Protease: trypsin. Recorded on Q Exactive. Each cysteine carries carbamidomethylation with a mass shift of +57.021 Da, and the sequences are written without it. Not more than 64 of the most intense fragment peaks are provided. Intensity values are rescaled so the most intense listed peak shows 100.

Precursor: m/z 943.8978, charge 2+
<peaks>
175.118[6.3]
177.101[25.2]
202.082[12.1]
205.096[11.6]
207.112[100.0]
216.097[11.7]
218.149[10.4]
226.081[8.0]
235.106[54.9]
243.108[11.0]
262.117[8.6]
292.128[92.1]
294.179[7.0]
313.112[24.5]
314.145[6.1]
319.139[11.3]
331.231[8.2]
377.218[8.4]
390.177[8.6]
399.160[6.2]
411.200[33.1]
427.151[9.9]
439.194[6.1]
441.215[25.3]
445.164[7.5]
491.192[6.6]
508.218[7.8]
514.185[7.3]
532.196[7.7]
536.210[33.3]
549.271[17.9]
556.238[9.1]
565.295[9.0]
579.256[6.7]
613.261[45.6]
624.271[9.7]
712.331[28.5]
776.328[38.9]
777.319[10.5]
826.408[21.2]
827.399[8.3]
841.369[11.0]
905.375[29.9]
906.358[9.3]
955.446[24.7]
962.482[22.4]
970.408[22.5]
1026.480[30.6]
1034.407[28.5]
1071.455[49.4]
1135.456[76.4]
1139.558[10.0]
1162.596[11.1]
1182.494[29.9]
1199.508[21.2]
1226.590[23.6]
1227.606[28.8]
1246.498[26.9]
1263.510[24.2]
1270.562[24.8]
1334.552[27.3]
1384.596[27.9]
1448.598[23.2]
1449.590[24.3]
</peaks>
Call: SFGFNAQTEEYGDM[Oxidation]FK - 0.99
Molecular formula: C84H115N19O29S; Theoretical neutral mass: 1885.7829 Da; Error: -1.0 ppm; Explained intensity: 69%; Backbone bonds with an ion: 13 of 15
Marked peaks:
<peaks>
175.118[6.3] unknown
177.101[25.2] internal FG-CO
202.082[12.1] unknown
205.096[11.6] internal FG
207.112[100.0] a2
216.097[11.7] unknown
218.149[10.4] unknown
226.081[8.0] unknown
235.106[54.9] b2
243.108[11.0] unknown
262.117[8.6] internal FN
292.128[92.1] b3
294.179[7.0] y2
313.112[24.5] unknown
314.145[6.1] internal NAQ
319.139[11.3] internal GFN
331.231[8.2] unknown
377.218[8.4] y3-CH4SO
390.177[8.6] internal GFNA
399.160[6.2] unknown
411.200[33.1] a4
427.151[9.9] unknown
439.194[6.1] b4
441.215[25.3] y3
445.164[7.5] unknown
491.192[6.6] unknown
508.218[7.8] unknown
514.185[7.3] unknown
532.196[7.7] unknown
536.210[33.3] b5-NH3
549.271[17.9] unknown
556.238[9.1] y4
565.295[9.0] unknown
579.256[6.7] unknown
613.261[45.6] y5
624.271[9.7] b6
712.331[28.5] y6-CH4SO
776.328[38.9] y6
777.319[10.5] unknown
826.408[21.2] unknown
827.399[8.3] unknown
841.369[11.0] y7-CH4SO
905.375[29.9] y7
906.358[9.3] unknown
955.446[24.7] unknown
962.482[22.4] unknown
970.408[22.5] y8-CH4SO
1026.480[30.6] unknown
1034.407[28.5] y8
1071.455[49.4] y9-CH4SO
1135.456[76.4] y9
1139.558[10.0] unknown
1162.596[11.1] unknown
1182.494[29.9] unknown
1199.508[21.2] y10-CH4SO
1226.590[23.6] unknown
1227.606[28.8] unknown
1246.498[26.9] y10-NH3
1263.510[24.2] y10
1270.562[24.8] unknown
1334.552[27.3] y11
1384.596[27.9] y12-CH4SO
1448.598[23.2] y12
1449.590[24.3] y12 isotope
</peaks>